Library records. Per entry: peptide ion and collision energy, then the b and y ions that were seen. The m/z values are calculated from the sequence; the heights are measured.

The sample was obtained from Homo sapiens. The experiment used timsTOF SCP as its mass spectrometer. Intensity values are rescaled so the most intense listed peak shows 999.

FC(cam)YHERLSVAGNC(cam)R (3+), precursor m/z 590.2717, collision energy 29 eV
308.106 481 b2
447.190 531 b6^2
449.193 319 y3
471.170 300 b3
503.732 287 b7^2
506.214 287 y4
516.772 475 y9^2
547.248 381 b8^2
577.251 674 y5
581.293 306 y10^2
596.782 319 b9^2
608.229 487 b4
649.823 431 y11^2
676.320 287 y6
717.833 412 b12^2
731.354 999 y12^2
737.271 150 b5
763.352 244 y7
811.370 387 y13^2
876.436 300 y8

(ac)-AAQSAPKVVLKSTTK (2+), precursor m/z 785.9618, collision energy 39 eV
248.160 999 y2
313.151 97 b3
349.208 485 y3
400.183 640 b4
436.240 116 y4
471.220 979 b5
564.335 87 y5
677.419 456 y6
776.488 281 y7
795.436 194 b8
1003.651 407 y9
1100.704 252 y10

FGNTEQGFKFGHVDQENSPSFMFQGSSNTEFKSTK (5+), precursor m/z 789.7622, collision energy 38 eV
319.140 663 b3
335.193 778 y3
420.188 461 b4
463.287 701 y4
521.264 807 y9^2
549.230 250 b5
564.780 701 y10^2
593.291 999 y11^2
610.356 682 y5
657.320 807 y12^2
675.815 586 b12^2
677.289 692 b6
725.349 739 b13^2
730.854 788 y13^2
734.310 327 b7
739.398 451 y6
796.375 663 y14^2
840.446 605 y7
869.909 826 y15^2
881.379 230 b8
911.413 567 b16^2
913.425 577 y16^2
954.489 125 y8
968.435 884 b17^2
1005.467 692 y18^2
1011.951 739 b18^2
1041.521 624 y9
1060.477 663 b19^2
1128.553 672 y10
1185.575 557 y11
1213.564 509 b11
1313.633 423 y12

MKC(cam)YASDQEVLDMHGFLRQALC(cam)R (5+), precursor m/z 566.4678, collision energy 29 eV
335.150 69 y2
420.173 270 b3
448.234 284 y3
519.271 451 y4
532.295 326 y8^2
560.806 736 y9^2
629.335 999 y10^2
694.856 493 y11^2
752.369 486 y12^2
808.911 479 y13^2
858.445 402 y14^2

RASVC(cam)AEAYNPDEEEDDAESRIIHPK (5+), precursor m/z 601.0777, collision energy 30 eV
287.642 682 b5^2
315.178 500 b3
387.682 749 b7^2
414.246 577 b4
423.200 557 b8^2
425.767 557 y7^2
525.806 500 y9^2
574.277 221 b5
583.320 855 y10^2
640.833 451 y11^2
645.314 432 b6
705.355 230 y12^2
769.876 615 y13^2
774.356 86 b7
834.397 797 y14^2
845.393 240 b8
997.458 999 y17^2

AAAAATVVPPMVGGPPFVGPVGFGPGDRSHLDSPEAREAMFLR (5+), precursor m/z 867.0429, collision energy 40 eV
285.156 434 b4
356.193 634 b5
457.241 417 b6
497.269 530 y8^2
556.309 339 b7
566.312 495 y4
610.316 617 y10^2
637.349 339 y5
653.832 999 y11^2
655.377 339 b8
752.430 191 b9
766.392 487 y6
980.523 365 b11
1015.497 756 y17^2

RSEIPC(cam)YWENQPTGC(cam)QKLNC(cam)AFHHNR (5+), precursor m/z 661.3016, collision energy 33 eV
373.183 274 b3
426.221 419 y3
471.212 243 y7^2
486.267 999 b4
528.233 297 y8^2
546.750 45 b8^2
563.280 391 y4
583.320 230 b5
648.823 198 y10^2
710.348 198 y5
712.852 117 y11^2
743.350 351 b6
781.385 112 y6
792.867 243 y12^2
821.378 382 y13^2
859.883 175 b14^2
871.902 315 y14^2
906.414 103 b7
920.428 257 y15^2
941.416 81 y7
1092.493 122 b8
1168.543 122 y9

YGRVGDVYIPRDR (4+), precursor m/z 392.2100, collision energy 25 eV
267.145 795 b5^2
272.154 662 y4^2
290.146 642 y2
328.696 795 y5^2
377.193 469 b3
410.227 999 y6^2
446.247 92 y3
459.761 510 y7^2
533.283 224 b5
543.300 581 y4
545.786 469 y9^2
595.320 673 y10^2
648.310 418 b6
656.384 184 y5
747.378 184 b7
819.447 285 y6

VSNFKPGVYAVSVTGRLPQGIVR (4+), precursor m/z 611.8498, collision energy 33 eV
274.187 257 y2
301.151 323 b3
448.219 144 b4
498.309 305 y9^2
548.833 425 y10^2
576.314 251 b5
581.816 275 b11^2
598.367 371 y11^2
641.883 999 y12^2
669.404 305 y6
673.367 60 b6
691.417 401 y13^2
725.390 353 b14^2
726.936 293 y14^2
730.388 120 b7
782.488 209 y7
829.457 215 b8
858.002 251 y16^2
935.039 329 y18^2
992.520 377 b9

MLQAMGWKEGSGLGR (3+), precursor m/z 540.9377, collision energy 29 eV
245.132 433 b2
345.224 172 y3
373.190 323 b3
402.222 521 y8^2
402.246 49 y4
444.228 208 b4
473.736 230 b8^2
489.278 199 y5
495.262 358 y9^2
523.773 270 y10^2
546.299 999 y6
575.268 110 b5
589.293 597 y11^2
610.284 62 b11^2
624.811 809 y12^2
632.289 407 b6
675.342 734 y7
688.841 592 y13^2
695.336 106 b13^2
745.383 610 y14^2
803.437 358 y8
946.464 40 b8
989.516 177 y9
1046.538 155 y10
1177.578 203 y11